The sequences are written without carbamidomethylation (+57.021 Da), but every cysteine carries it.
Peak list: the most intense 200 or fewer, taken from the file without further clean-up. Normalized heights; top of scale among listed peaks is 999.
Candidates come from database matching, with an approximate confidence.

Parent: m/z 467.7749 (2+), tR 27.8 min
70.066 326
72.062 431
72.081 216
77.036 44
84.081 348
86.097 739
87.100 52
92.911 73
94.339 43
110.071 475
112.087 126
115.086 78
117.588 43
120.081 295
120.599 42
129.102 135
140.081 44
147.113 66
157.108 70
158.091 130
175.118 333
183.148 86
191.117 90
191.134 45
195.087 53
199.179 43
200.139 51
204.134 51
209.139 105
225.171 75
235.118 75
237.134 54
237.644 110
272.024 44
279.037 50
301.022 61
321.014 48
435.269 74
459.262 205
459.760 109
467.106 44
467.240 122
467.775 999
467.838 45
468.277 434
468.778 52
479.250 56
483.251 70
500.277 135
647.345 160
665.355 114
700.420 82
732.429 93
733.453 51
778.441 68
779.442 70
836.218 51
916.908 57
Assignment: RITEFIR [99%]
Calculated monoisotopic mass: 933.5396 Da; Error: -4.7 ppm; Matched intensity: 51%; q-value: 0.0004; From protein: Serine aminopeptidase S33 domain-containing protein (NITMOv2_4550, A0A0K2GJ96); Species: Nitrospira moscoviensis; Precursor neutral mass: 933.535 Da; Order not shown by the fragments: T3-E4
Identified fragments: 175.12 -> y1, 435.27 -> y3, 665.36 -> y5, 778.44 -> y6, 500.28 -> b4, 647.35 -> b5, 157.11 -> y1-18, 158.09 -> y1-17, 483.25 -> b4-17, 459.26 -> p-17^2, 467.78 -> p^2, 86.10 -> imm. L/I, 112.09 -> imm. R-17, 120.08 -> imm. F, 87.10 -> imm. L/I iso1, 459.76 -> p-17^2 iso1, 468.28 -> p^2 iso1, 468.78 -> p^2 iso2

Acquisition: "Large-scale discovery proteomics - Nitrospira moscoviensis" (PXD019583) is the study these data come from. The material is from Nitrospira moscoviensis. The sample: run type: fraction series; strain: M-1; genome: NZ_CP011801.1; material: cells; medium: NOB mineral salts medium with nitrite; setting: membrane bioreactor, steady state; extract: soluble protein fraction, high pH reversed-phase fractionated; fraction: high pH fraction 5. The peptides come from proteins digested with trypsin. Measured on Q Exactive.